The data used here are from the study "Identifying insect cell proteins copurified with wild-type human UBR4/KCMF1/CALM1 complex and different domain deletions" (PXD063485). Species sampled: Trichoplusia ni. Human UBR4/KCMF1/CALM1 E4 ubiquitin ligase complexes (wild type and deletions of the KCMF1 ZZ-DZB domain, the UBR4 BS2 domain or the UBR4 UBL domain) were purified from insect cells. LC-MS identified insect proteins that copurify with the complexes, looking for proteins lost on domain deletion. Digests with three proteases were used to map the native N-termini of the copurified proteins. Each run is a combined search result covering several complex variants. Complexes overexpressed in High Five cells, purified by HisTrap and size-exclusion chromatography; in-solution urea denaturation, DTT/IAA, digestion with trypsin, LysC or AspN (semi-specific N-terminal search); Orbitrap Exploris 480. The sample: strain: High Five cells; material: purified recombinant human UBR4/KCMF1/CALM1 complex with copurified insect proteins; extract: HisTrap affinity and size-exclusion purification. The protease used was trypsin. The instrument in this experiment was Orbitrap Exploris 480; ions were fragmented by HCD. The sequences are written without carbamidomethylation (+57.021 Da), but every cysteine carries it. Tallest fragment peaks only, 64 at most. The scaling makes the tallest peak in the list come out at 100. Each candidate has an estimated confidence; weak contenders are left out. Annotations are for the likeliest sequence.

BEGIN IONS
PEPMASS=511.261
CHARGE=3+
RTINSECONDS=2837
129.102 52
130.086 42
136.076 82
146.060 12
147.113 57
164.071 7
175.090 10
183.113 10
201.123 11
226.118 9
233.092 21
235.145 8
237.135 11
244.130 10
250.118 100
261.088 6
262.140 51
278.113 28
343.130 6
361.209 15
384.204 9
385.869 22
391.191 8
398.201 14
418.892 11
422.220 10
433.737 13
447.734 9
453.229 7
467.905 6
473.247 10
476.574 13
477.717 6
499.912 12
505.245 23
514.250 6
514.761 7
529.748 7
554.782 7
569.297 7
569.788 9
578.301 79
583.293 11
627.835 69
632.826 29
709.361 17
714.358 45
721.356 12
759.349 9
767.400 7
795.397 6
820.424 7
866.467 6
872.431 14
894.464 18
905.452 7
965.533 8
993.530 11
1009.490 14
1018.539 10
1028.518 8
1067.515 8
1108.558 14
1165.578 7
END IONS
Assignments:
  147.113 y1
  262.140 y2
  361.209 y3
  905.452 y7
  453.229 y7++
  1018.539 y8
  578.301 y9++
  385.869 y9+++
  627.835 y10++
  418.892 y10+++
  709.361 y11++
  473.247 y11+++
  278.113 b2
  529.748 b8++
  129.102 y1-H2O
  130.086 y1-NH3
  244.130 y2-H2O
  569.297 y9-H2O++
  569.788 y9-NH3++
  261.088 b2-NH3
  250.118 a2
  237.135 internal VH
  136.076 Y immonium
ID: NYVHIRDCIVDK
Probability: 99%
Monoisotopic mass: 1530.7613 Da; Share of listed intensity explained: 60%; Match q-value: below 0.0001; Protein's organism: Trichoplusia ni; Observed mass: 1530.761 Da; Order not shown by the fragments: R6-C8